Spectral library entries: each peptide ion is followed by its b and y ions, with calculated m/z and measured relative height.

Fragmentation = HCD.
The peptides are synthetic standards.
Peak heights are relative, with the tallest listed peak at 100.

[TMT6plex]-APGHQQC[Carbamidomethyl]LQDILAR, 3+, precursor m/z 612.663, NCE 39
[175.119:38] (y1)
[246.156:11] (y2)
[296.674:32] (b4(2+))
[301.207:48] (b1)
[359.240:18] (y3)
[360.703:56] (b5(2+))
[398.260:4] (b2)
[424.732:32] (b6(2+))
[455.282:100] (b3)
[472.324:60] (y4)
[504.748:18] (b7(2+))
[561.290:5] (b8(2+))
[587.351:29] (y5)
[592.340:68] (b4)
[625.319:4] (b9(2+))
[682.833:21] (b10(2+))
[691.354:2] (y11(2+))
[715.410:36] (y6)
[720.399:13] (b5)
[768.391:3] (y13(2+))
[828.494:32] (y7)
[848.458:3] (b6)
[988.524:40] (y8)
[1116.583:22] (y9)
[1244.642:7] (y10)

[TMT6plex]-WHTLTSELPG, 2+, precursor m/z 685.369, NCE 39
[173.092:100] (y2)
[286.176:5] (y3)
[416.250:13] (b1)
[434.748:14] (b5(2+))
[478.264:9] (b6(2+))
[542.785:9] (b7(2+))
[553.308:22] (b2)
[599.327:1] (b8(2+))
[654.356:24] (b3)
[767.440:17] (b4)
[868.488:10] (b5)
[955.520:4] (b6)
[1084.562:18] (b7)
[1197.646:4] (b8)

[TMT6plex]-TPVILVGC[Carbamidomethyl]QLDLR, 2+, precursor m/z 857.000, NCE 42
[175.119:28] (y1)
[288.203:100] (y2)
[331.218:41] (b1)
[403.230:3] (y3)
[431.216:1] (y7(2+))
[516.314:2] (y4)
[527.339:17] (b3)
[640.423:17] (b4)
[644.373:2] (y5)
[753.507:13] (b5)
[804.403:1] (y6)
[852.576:4] (b6)
[861.425:7] (y7)
[909.597:2] (b7)
[960.493:6] (y8)
[1073.577:7] (y9)
[1186.661:5] (y10)
[1285.730:1] (y11)
[1382.782:12] (y12)

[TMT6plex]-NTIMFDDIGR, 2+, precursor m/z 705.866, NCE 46
[175.119:74] (y1)
[232.140:21] (y2)
[344.213:45] (b1)
[345.224:100] (y3)
[445.261:59] (b2)
[460.251:26] (y4)
[558.345:33] (b3)
[575.278:2] (y5)
[689.385:18] (b4)
[722.347:3] (y6)
[853.387:3] (y7)
[951.481:4] (b6)
[966.471:1] (y8)
[1066.508:4] (b7)
[1067.519:3] (y9)

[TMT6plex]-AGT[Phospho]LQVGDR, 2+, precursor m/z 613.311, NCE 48
[175.119:100] (y1)
[290.146:5] (y2)
[301.207:21] (b1)
[347.167:11] (y3)
[358.229:17] (b2)
[446.236:12] (y4)
[574.294:5] (y5)
[652.327:2] (b4)
[687.378:7] (y6)

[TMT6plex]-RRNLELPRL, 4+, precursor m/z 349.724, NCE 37
[132.102:3] (y1)
[181.462:6] (b2(3+))
[193.132:5] (y3(2+))
[193.639:2] (b1(2+))
[219.477:19] (b3(3+))
[257.171:5] (b4(3+))
[271.690:6] (b2(2+))
[288.203:11] (y2)
[300.186:52] (b5(3+))
[314.195:1] (y5(2+))
[328.711:9] (b3(2+))
[337.880:6] (b6(3+))
[370.231:3] (b7(3+))
[385.256:100] (y3)
[427.758:20] (y7(2+))
[449.775:30] (b5(2+))
[498.340:13] (y4)
[506.317:5] (b6(2+))
[627.382:7] (y5)
[740.466:1] (y6)

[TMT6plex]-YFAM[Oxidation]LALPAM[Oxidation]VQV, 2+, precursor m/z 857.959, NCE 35
[118.086:2] (y1)
[246.145:13] (y2)
[345.213:4] (y3)
[393.234:15] (b1)
[540.302:14] (b2)
[611.339:25] (b3)
[660.339:12] (y6)
[758.374:42] (b4)
[773.423:2] (y7)
[871.459:42] (b5)
[942.496:100] (b6)
[1055.580:64] (b7)
[1223.670:5] (b9)
[1370.705:2] (b10)

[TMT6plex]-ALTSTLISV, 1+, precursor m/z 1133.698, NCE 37
[205.118:2] (y2)
[301.207:87] (b1)
[414.291:67] (b2)
[515.339:54] (b3)
[602.371:62] (b4)
[703.419:100] (b5)
[816.503:49] (b6)
[929.587:16] (b7)
[1016.619:3] (b8)

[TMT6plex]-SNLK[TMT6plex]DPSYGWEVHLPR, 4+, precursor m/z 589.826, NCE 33
[175.119:7] (y1)
[261.661:43] (y4(2+))
[272.172:28] (y2)
[311.195:22] (y5(2+))
[375.716:6] (y6(2+))
[385.256:30] (y3)
[431.245:4] (b2)
[451.297:13] (b4(2+))
[468.756:6] (y7(2+))
[497.267:7] (y8(2+))
[508.811:100] (b5(2+))
[522.315:52] (y4)
[544.329:1] (b3)
[557.337:3] (b6(2+))
[578.799:3] (y9(2+))
[600.853:34] (b7(2+))
[621.383:27] (y5)
[658.016:4] (b13(3+))
[670.841:9] (y11(2+))
[682.385:16] (b8(2+))
[710.895:51] (b9(2+))
[750.426:15] (y6)
[803.935:18] (b10(2+))
[868.456:27] (b11(2+))
[917.991:7] (b12(2+))
[936.505:3] (y7)
[993.526:6] (y8)
[1016.614:1] (b5)